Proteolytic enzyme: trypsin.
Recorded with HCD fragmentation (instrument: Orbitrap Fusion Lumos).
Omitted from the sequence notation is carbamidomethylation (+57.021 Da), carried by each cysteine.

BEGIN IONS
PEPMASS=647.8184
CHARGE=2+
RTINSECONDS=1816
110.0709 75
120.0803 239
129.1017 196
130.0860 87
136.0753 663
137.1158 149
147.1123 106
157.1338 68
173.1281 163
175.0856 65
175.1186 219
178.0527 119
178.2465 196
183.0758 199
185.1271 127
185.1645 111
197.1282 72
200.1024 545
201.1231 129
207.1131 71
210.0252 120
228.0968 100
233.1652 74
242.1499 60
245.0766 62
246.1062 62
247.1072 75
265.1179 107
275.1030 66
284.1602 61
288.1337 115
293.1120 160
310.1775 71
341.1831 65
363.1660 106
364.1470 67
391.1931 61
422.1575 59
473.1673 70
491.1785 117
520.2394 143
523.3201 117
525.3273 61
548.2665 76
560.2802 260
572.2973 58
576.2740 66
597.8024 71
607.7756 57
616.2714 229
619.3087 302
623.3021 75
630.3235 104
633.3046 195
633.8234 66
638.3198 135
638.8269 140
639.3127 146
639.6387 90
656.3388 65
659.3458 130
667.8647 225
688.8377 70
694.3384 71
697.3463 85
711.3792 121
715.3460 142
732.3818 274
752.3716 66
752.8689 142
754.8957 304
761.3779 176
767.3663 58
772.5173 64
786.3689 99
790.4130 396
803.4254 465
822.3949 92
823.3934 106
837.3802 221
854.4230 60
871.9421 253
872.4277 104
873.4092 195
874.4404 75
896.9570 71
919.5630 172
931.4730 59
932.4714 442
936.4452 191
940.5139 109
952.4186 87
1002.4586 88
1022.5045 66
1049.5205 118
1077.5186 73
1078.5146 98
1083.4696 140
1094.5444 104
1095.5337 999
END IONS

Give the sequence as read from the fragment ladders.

The precursor's neutral mass is 1293.622 Da, given m/z 647.8184 and charge 2+.

Stepping through the y ions from the C-terminus, beginning from water plus a proton (19.018):
y1 175.1186: +156.1008 = R
y3 391.1931: +216.0745 = a mass that would fit D + T, or E + S
y4 520.2394: +129.0463 = E
y5 619.3087: +99.0693 = V
y6 732.3818: +113.0731 = L/I
y7 803.4254: +71.0436 = A
y8 932.4714: +129.0460 = E
y9 1095.5337: +163.0623 = Y
From the last y ion to the intact peptide (MH+): 199.10 = a mass that would fit A + Q

From the N-terminus, the b series, with one proton (1.007) as its origin:
b2 200.1024: +199.0951 = a mass that would fit A + Q
b3 363.1660: +163.0636 = Y

Together the steps give (199.0951 Da)YEALVE(216.0745 Da)R, with each open stretch written as its mass. Read L as L or I.

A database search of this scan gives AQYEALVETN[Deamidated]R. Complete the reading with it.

- AQ: calculated 199.096, observed 199.0951
- TN[Deamidated]: calculated 216.075, observed 216.0745
Its calculated mass is 1293.620 Da, and the precursor gives 1293.622.

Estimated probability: 98%
Interpreted peaks: y9 1095.5337; imm(Y) 136.0753; b2 200.1024; y7 803.4254; y8 932.4714; y5 619.3087; y6 732.3818; y1 175.1186; b2-NH3 183.0758; p-NH3^2 639.3127; y4 520.2394; b3 363.1660; y9-NH3 1078.5146; y9^2 548.2665; y9-H2O 1077.5186; int(YEA) 364.1470; y3 391.1931